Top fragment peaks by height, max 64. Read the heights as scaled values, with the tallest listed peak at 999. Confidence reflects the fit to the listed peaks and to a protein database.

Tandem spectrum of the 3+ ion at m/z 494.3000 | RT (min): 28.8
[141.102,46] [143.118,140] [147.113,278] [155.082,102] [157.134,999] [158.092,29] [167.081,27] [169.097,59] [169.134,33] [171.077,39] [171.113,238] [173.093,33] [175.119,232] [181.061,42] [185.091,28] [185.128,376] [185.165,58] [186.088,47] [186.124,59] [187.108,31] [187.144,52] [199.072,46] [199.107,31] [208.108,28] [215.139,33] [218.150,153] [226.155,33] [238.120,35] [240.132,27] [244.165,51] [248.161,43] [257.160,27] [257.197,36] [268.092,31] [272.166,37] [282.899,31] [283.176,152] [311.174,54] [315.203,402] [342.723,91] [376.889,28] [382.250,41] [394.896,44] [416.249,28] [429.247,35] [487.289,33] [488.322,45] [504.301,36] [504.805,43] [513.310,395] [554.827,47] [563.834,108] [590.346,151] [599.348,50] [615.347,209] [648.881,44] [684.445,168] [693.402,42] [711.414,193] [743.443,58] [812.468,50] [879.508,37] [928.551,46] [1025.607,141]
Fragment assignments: 147.11: y1 +K, 218.15: y2 +A, 315.20: y3 +P, 416.25: y4 +T, 487.29: y5 +A, 615.35: y7 +GA, 743.44: y8 +K, 928.55: y10 +GK, 1025.61: y11 +P, 513.31: y11++, 563.83: y12++ +T, 599.35: y13++ +A, 648.88: y14++ +V, 185.13: b2 +AL, 504.30: y11-H2O++, 554.83: y12-H2O++, 590.35: y13-H2O++, 157.13: a2, 141.10: internal PA-CO, 143.12: internal VA-CO, 155.08: internal PG, 169.10: internal PA, 171.11: internal VA, 173.09: internal AT, 186.12: internal GK, 199.11: internal TP, 257.16: internal KGA, 257.20: internal KK, 283.18: internal PGK, 504.81: y11-H2O++ 13C
Interpretation: ALVATPGKKGAATPAK - secure
Formula: C66H117N19O19 | Precursor mass error: +0.6 ppm | Bonds covered: 12 of 15 | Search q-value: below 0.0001 | Order not fixed by the main ion series: A1-L2, G7-K8, G10-A11

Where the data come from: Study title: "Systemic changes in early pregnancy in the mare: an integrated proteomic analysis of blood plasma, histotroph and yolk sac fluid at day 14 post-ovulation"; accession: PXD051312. Organism of origin: Equus caballus. Protease used: trypsin. Fragmentation used: HCD.